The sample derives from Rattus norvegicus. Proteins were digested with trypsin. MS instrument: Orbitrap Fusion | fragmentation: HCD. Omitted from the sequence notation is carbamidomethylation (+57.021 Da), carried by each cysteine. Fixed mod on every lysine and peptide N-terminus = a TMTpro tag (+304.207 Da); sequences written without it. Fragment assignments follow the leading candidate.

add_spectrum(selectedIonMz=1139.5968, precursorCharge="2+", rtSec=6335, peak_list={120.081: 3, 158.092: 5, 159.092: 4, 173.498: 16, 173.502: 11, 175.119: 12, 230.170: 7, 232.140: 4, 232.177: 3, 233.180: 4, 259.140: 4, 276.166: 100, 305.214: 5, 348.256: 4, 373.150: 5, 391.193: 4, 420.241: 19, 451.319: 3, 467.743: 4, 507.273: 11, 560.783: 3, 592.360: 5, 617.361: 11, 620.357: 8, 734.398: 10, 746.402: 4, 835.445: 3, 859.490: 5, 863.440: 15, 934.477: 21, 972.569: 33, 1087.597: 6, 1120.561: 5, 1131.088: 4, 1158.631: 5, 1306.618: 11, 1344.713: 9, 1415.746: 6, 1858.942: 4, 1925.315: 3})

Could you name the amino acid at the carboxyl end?
Arginine, R.

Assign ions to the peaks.
175.119 -> y1 +R, 276.166 -> y2 +T, 391.193 -> y3 +D, 617.361 -> y5 +LL, 746.402 -> y6 +E, 859.490 -> y7 +L, 972.569 -> y8 +L, 1087.597 -> y9 +D, 1158.631 -> y10 +A, 1344.713 -> y11 +W, 1415.746 -> y12 +A, 1858.942 -> y16, 420.241 -> b1 +D, 507.273 -> b2 +S, 620.357 -> b3 +L, 734.398 -> b4 +N, 863.440 -> b5 +E, 934.477 -> b6 +A, 1120.561 -> b7 +W, 1306.618 -> b9 +AD, 158.092 -> y1-NH3, 259.140 -> y2-NH3, 592.360 -> a3, 835.445 -> a5, 1131.088 -> precursor-NH3++, 373.150 -> WAD internal, 159.092 -> immonium W, 305.214 -> cleaved tag

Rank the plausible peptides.
DSLNEAWADLLELLDTR (0.99)